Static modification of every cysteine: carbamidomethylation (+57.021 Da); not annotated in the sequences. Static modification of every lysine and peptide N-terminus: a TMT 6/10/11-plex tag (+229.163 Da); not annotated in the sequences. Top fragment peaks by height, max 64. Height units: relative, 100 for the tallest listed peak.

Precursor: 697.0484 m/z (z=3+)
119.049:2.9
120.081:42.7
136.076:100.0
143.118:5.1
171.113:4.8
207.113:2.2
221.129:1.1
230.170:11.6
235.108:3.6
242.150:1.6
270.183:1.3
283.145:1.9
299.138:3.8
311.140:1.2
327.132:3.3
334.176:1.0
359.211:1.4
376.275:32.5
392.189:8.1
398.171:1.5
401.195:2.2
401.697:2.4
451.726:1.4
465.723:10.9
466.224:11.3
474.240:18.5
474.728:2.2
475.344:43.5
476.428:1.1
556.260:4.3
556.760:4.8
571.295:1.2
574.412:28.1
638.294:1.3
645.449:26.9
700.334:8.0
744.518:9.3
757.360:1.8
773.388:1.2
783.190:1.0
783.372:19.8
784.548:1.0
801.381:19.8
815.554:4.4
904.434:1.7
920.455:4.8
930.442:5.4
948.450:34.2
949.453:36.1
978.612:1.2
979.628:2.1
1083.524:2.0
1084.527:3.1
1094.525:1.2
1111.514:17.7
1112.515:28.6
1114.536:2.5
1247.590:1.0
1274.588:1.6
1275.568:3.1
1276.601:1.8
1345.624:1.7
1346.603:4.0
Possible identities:
#1 EDPQ[+0.9840]TFYYAVAVVK (0.99)
PTMs: deamidation on Q4 | Elemental formula: C93[13C]8H151N17[15N]2O28 | Monoisotopic mass: 2088.1185 Da | Precursor error: +2.3 ppm | Intensity explained: 83%
Annotation: immonium F (120.081) | immonium Y (136.076) | internal AV-CO (143.118) | internal AV (171.113) | internal YA-CO (207.113) | intact tag (230.170) | internal YA (235.108) | internal AVA (242.150) | internal VAV (270.183) | internal FY-CO (283.145) | internal YY-CO (299.138) | internal FY (311.140) | internal YY (327.132) | internal YAV (334.176) | b1 (359.211) | y1 (376.275) | internal YYA (398.171) | b2 (474.240) | y2 (475.344) | b3 (571.295) | y3 (574.412) | y4 (645.449) | b4 (700.334) | y5 (744.518) | a5 (773.388) | b5-H2O (783.372) | b5 (801.381) | y6 (815.554) | a6 (920.455) | b6-H2O (930.442) | b6 (948.450) | b6 M+1 (949.453) | y7 (978.612) | a7 (1083.524) | b7 (1111.514) | b8 (1274.588) | b9 (1345.624)

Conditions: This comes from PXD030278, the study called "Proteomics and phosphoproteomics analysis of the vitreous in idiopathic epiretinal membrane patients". The sample was obtained from Homo sapiens. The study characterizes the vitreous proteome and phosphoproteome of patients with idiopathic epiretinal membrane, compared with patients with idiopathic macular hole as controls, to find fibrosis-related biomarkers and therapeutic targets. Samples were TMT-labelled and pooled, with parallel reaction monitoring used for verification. Recorded for this sample: material: vitreous humor. Proteins were proteolysed with trypsin. Instrument: Orbitrap Exploris 480, HCD.